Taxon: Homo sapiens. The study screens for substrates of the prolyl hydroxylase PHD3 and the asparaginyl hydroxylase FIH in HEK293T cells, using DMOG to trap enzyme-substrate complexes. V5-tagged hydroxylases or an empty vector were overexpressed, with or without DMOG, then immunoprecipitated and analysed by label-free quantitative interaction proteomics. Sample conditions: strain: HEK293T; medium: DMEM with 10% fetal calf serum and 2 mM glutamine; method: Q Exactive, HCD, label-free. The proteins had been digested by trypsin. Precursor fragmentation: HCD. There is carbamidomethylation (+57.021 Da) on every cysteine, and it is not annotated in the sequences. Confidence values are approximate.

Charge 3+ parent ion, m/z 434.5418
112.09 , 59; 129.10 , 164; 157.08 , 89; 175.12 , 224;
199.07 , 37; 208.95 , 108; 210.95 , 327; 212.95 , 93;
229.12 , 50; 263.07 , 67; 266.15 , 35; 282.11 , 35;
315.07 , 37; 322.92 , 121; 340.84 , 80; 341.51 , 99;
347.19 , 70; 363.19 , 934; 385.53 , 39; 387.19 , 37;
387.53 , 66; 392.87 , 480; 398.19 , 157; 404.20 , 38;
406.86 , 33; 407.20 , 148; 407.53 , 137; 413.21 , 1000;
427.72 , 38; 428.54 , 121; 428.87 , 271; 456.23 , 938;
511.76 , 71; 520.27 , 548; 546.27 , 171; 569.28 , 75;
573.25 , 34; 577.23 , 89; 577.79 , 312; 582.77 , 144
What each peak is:
ion	m/z
R-17 immonium	112.09
y1	175.12
b2-64	199.07
b2	263.07
y8^3+	347.19
y5^2+	363.19
y9^3+	385.53
parent-64^3+	413.21
y6^2+	427.72
parent-18^3+	428.54
parent-17^3+	428.87
y7^2+	456.23
y8-17^2+	511.76
y8^2+	520.27
y9-17^2+	569.28
b5	577.23
y9^2+	577.79
Match: M[Oxidation]DKGEHRQER
Confidence in the match: strong, 90%
Alternatives: none found
PTMs: oxidation on M1
Formula: C50H84N20O19S
Monoisotopic mass: 1300.5942 Da
Matched intensity: 65%
Source protein: RNA-binding protein EWS (EWSR1, Q01844)
Protein positions: 642-651
Measured neutral mass: 1300.604 Da
Order not shown by the fragments: H6-E9